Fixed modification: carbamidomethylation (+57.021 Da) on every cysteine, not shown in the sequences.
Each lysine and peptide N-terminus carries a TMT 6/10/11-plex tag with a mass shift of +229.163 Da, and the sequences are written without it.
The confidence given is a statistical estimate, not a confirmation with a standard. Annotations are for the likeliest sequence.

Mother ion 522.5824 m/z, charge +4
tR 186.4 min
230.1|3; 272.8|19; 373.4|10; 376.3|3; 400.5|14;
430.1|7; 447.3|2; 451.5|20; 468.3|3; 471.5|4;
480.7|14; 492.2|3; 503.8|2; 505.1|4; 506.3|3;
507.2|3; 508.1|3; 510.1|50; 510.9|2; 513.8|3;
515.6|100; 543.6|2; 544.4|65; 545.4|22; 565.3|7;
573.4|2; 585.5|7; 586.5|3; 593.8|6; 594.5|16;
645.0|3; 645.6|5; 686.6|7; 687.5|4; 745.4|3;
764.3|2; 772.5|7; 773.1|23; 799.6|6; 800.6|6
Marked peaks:
y1	376.3
y2	447.3
y3	544.4
y3++	272.8
y4++	451.5
y7++	645.0
b3	573.4
b4	686.6
b5	799.6
b5++	400.5
b6++	480.7
Best hit: MVILLCNLKPAK
Assignment confidence: 99%
Formula: C87[13C]12H174N19[15N]3O21S2; Calculated mass: 2086.2979 Da; Mass error: +1.2 ppm; Share of listed intensity explained: 33%; Backbone bonds with an ion: 8 of 11; From protein: Aminoacyl tRNA synthase complex-interacting multifunctional protein 1 (AIMP1, Q12904); Position in protein: 206-217; Measured neutral mass: 2086.300 Da

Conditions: Sample species: Homo sapiens. Experimental condition: run type: fraction series; strain: Jurkat; material: cells; health: T-cell acute lymphoblastic leukemia cell line; time: 4 hours; tmt channels: vehicle (DMSO) x3, ALV1 1 µM, ALV2 1 µM; fraction: 12. Enzyme used for proteolysis: trypsin. Spectra from Orbitrap Fusion Lumos, fragmentation method CID. Expect fragment mass errors of up to 0.5 m/z.